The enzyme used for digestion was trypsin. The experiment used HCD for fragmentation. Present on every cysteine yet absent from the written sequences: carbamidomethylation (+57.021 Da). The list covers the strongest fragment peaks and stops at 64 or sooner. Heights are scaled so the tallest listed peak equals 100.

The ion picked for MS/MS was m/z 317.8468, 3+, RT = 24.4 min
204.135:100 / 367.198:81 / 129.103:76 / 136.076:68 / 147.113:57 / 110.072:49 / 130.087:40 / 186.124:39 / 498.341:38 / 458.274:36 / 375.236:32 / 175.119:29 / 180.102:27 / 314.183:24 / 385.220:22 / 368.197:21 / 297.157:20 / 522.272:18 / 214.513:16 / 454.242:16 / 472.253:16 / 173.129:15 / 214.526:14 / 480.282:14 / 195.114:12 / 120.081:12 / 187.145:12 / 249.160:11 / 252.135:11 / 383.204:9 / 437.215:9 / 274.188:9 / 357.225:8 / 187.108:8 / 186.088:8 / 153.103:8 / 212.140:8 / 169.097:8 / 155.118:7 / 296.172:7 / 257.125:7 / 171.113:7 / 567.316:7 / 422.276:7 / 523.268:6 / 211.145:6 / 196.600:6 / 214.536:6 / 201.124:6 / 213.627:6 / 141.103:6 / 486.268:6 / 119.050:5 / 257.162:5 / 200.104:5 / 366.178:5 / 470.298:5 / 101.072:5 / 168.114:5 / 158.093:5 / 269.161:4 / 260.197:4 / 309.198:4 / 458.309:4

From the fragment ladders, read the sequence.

For the precursor at m/z 317.8468 in charge state 3+, the neutral mass is 950.519 Da.

y series from the C-terminal end, starting value H2O + H+ (19.018):
y1 147.113: +128.095 = K
y2 204.135: +57.022 = G
y3 367.198: +163.063 = Y
y4 480.282: +113.084 = L/I
y5 567.316: +87.034 = S
Step from the last y ion to MH+: 384.21 = a gap, not read here

b-ion series, N-terminus onward, starting at 1.007 (a proton):
b2 186.124: +185.117 = perhaps G + K (order unknown)
b3 314.183: +128.059 = Q
b4 385.220: +71.037 = A
b5 472.253: +87.033 = S

These singly charged ions give only part of the sequence: {185.117}QASLYGK. Any L could be I.

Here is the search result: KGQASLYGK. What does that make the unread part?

KG accounts for the 185.117 gap (calc. 185.116).
Total: 950.519 Da calculated, 950.519 Da from the precursor.

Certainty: almost certain, 99%
Fragment ions: y1 (147.11) | y2 (204.14) | y3 (367.20) | y4 (480.28) | y5 (567.32) | b2 (186.12) | b3 (314.18) | b4 (385.22) | b5 (472.25) | y1-18 (129.10) | y1-17 (130.09) | y2-17 (187.11) | b2-18 (168.11) | b2-17 (169.10) | b3-18 (296.17) | b3-17 (297.16) | b4-17 (368.20) | b5-18 (454.24) | a4 (357.23) | int. GQ-28 (158.09) | int. SL-28 (173.13) | int. GQ (186.09) | int. QA (200.10) | int. SL (201.12) | int. GQA (257.13) | imm. Q (101.07) | imm. Y (136.08)